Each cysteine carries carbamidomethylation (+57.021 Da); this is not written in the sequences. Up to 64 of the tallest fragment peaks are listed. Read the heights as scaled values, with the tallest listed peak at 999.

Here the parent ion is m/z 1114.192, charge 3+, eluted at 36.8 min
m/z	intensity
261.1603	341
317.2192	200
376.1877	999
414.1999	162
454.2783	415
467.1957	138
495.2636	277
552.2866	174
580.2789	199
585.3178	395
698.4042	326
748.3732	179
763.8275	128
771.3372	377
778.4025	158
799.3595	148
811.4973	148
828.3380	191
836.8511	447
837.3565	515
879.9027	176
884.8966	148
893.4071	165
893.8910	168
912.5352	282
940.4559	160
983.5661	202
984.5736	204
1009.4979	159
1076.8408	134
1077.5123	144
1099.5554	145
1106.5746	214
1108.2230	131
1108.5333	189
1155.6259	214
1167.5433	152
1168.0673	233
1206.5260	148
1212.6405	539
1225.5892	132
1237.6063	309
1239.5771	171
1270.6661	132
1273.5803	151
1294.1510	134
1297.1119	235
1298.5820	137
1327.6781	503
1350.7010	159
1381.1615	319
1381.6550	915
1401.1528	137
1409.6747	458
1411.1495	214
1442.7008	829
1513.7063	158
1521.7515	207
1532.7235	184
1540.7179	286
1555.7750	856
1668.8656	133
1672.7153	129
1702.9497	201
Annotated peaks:
  261.1603 b2
  317.2192 y3
  376.1877 b3
  454.2783 y4
  467.1957 internal-FDFG
  552.2866 a5
  580.2789 b5
  585.3178 y5
  698.4042 y6
  748.3732 b7
  771.3372 b15²⁺
  778.4025 y15²⁺
  811.4973 y7
  828.3380 b16-NH3²⁺
  836.8511 b16²⁺
  837.3565 b16²⁺ M+1
  884.8966 b17-NH3²⁺
  893.4071 b17²⁺
  912.5352 y8
  983.5661 y9
  984.5736 y9 M+1
  1108.5333 p-NH3³⁺
  1155.6259 y11
  1206.5260 b24-NH3²⁺
  1212.6405 y12
  1297.1119 y25²⁺
  1327.6781 y13
  1381.1615 y27²⁺
  1381.6550 y27²⁺ M+1
  1401.1528 y28-NH3²⁺
  1409.6747 y28²⁺
  1442.7008 y14
  1540.7179 y30²⁺
  1555.7750 y15
  1668.8656 y16
  1672.7153 b16
Best candidate: IFDFGPAGSDHEGPNMILDDGGDATLLMHLGK
Estimated probability: 99%
Formula: C146H222N38O48S2
Cleavages seen: 19 of 31
Source protein: Adenosylhomocysteinase (ahcY, Q1CY84)
Location: 122-153
Protein's organism: Myxococcus xanthus
Observed mass: 3339.554 Da
Order taken from the database: I1-F2, P6-A7, G8-N15, G22-D23, L30-K32

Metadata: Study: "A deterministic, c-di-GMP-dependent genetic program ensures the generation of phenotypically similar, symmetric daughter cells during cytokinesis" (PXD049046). The material is from Myxococcus xanthus. Experimental condition: material: cells; treatment: biotin 100 µM and cephalexin 35 µg/ml; time: 4 h; medium: 1% CTT liquid medium; extract: streptavidin enrichment of biotinylated proteins, on-bead tryptic digest. The digest was prepared with trypsin. Setup: Orbitrap Exploris 480, HCD.